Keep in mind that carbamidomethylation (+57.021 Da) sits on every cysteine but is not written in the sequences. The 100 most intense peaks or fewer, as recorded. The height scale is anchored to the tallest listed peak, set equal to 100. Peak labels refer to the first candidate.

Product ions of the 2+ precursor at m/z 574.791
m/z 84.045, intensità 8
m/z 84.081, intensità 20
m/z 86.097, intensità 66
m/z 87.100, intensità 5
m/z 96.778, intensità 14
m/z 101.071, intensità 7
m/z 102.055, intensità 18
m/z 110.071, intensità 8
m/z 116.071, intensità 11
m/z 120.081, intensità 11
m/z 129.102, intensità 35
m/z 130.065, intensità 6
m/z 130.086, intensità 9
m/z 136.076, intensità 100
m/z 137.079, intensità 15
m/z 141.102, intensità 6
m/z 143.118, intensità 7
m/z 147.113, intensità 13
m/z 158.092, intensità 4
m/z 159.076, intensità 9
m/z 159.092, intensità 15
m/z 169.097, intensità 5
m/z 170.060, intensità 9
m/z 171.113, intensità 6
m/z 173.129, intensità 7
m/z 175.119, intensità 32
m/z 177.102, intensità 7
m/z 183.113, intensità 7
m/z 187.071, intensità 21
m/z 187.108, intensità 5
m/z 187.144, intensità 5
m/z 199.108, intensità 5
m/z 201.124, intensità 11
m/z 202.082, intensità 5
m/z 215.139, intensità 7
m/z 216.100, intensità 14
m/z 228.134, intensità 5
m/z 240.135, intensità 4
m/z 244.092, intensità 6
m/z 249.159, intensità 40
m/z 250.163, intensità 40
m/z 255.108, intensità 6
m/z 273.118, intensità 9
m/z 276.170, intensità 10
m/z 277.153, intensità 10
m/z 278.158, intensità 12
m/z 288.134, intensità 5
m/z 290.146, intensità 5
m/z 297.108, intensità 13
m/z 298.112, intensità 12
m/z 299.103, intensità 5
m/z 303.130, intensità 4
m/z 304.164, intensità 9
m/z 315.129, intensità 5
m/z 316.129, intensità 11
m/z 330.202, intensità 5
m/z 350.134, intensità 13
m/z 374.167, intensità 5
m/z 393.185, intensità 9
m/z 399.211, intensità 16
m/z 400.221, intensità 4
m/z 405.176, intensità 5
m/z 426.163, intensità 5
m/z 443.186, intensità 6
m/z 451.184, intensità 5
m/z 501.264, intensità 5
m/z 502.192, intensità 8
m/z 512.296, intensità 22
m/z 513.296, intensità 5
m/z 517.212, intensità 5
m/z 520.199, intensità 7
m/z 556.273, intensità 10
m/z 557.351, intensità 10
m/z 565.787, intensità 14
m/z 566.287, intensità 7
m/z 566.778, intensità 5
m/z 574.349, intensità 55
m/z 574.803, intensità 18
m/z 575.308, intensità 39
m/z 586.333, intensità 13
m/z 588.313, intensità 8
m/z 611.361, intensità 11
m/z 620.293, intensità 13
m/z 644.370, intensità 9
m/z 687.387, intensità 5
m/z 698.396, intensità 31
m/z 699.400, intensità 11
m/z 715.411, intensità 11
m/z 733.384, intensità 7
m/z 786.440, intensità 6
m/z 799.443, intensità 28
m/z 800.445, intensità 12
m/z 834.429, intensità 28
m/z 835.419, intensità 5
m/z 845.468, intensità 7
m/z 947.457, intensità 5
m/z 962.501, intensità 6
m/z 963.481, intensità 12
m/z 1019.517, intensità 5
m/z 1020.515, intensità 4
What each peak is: y1 +R at 175.119 | y3 +SH at 399.211 | y4 +I at 512.296 | y5 +V at 611.361 | y6 +S at 698.396 | y7 +T at 799.443 | y7++ at 400.221 | y8 +Y at 962.501 | y9 +G at 1019.517 | b2 +[+42.0106]-SG at 187.071 | b3 +Y at 350.134 | b4 +T at 451.184 | y1-NH3 at 158.092 | y9-H2O++ at 501.264 | b5-H2O at 520.199 | a1 at 102.055 | a2 at 159.076 | p-H2O++ at 565.787 | imm. L/I at 86.097 | imm. H at 110.071 | imm. Y at 136.076 | imm. L/I isotope at 87.100 | imm. Y isotope at 137.079 | y4 isotope at 513.296 | p-H2O++ isotope at 566.287 | y6 isotope at 699.400 | y7 isotope at 800.445 | y9 isotope at 1020.515
Candidate sequences:
1. [+42.0106]-SGYTSVISHR - very likely, 85%
PTMs: acetylation on the N-terminus
Formula: C49H77N15O17
Theoretical neutral mass: 1147.5622 Da
Explained intensity: 38%
Bond coverage: 8 of 9
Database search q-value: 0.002
Residues whose order the peaks leave open: S8-H9

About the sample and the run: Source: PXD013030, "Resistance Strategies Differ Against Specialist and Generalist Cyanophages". The sample: organism: Synechococcus; treatment: cyanophage infection. The protease used was trypsin. Fragment spectra were generated by HCD and measured on Q Exactive.